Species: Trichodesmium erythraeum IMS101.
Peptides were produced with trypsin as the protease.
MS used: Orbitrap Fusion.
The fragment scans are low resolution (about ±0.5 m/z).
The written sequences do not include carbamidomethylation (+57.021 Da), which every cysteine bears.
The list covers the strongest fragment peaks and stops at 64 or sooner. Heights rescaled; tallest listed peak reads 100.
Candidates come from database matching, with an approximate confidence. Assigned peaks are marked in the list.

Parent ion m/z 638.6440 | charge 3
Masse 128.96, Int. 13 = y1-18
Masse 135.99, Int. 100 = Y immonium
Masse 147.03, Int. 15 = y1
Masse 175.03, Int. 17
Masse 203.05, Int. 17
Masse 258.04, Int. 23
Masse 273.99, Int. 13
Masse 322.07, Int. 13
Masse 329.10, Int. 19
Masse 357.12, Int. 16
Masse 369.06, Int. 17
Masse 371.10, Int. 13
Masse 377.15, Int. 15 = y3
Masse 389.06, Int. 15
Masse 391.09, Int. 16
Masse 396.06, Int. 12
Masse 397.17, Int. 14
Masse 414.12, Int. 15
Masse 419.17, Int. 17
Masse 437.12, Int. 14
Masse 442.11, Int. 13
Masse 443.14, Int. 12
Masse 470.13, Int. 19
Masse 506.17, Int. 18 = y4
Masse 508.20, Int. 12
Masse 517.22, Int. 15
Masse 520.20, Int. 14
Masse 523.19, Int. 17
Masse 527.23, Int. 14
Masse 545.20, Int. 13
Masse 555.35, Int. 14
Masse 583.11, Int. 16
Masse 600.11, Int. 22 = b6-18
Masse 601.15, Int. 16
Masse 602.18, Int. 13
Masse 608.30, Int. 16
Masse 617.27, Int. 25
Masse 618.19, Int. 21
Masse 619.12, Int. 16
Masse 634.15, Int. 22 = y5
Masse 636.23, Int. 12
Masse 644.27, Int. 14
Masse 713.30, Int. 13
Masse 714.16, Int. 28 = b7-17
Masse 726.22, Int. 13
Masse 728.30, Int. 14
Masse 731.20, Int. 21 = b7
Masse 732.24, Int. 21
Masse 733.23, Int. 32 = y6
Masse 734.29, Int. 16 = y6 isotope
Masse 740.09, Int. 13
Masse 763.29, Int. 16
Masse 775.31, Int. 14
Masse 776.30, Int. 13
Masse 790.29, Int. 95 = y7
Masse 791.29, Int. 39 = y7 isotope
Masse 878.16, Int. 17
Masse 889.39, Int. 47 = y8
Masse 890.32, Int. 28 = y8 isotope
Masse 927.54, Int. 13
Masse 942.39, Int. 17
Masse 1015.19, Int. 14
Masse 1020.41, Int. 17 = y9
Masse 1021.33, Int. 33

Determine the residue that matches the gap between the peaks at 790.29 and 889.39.
It works out to 99.10, which fits valine (V) (residue mass 99.07).

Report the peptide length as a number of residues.
It has 17 residues.

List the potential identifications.
MGTDVNIYMVGVQEMVK
Assignment confidence: 99%

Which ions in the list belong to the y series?
y1, y3, y4, y5, y6, y7, y8 and y9.

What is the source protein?
Anti-sigma factor antagonist (Tery_5015, Q10UZ7), residues 71 to 87.

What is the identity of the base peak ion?
You are looking at Y immonium at m/z 135.99, which corresponds to the immonium ion of tyrosine.